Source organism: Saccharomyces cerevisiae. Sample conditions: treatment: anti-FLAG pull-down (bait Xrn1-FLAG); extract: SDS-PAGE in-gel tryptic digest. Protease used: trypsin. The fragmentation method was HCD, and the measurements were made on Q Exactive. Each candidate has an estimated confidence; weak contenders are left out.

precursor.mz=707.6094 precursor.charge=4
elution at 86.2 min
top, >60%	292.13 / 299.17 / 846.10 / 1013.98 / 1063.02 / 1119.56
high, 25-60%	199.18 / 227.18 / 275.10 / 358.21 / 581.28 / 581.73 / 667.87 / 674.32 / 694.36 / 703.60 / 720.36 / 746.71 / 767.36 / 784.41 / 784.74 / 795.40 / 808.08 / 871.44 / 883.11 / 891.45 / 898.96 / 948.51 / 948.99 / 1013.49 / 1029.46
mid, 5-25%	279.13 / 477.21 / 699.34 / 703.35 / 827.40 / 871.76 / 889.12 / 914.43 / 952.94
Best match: YQNAIIVEDKEELETEKTIYNER (0.99)
Mods: none; Chemical formula: C123H195N31O45; Backbone bonds with an ion: 11 of 22; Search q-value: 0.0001; Protein: 5'-3' exoribonuclease 1 (XRN1, P22147); Location: 485-507; Species: Saccharomyces cerevisiae; Order not shown by the fragments: Y1-Q2, E8-D9, E11-K17, Y20-R23
Marked peaks: 199.18 (int(II-CO)); 227.18 (int(II)); 275.10 (b(2)-NH3); 292.13 (b(2)); 299.17 (int(NAI)); 477.21 (b(4)); 581.28 (y(4)); 694.36 (y(5)); 703.35 (precursor-NH3++++); 703.60 (precursor-NH3++++ M+1); 746.71 (y(18)+++); 784.41 (y(19)+++); 795.40 (y(6)); 808.08 (y(20)+++); 827.40 (y(13)++); 846.10 (y(21)+++); 891.45 (y(14)++); 1013.49 (y(16)++); 1013.98 (y(16)++ M+1); 1063.02 (y(17)++); 1119.56 (y(18)++)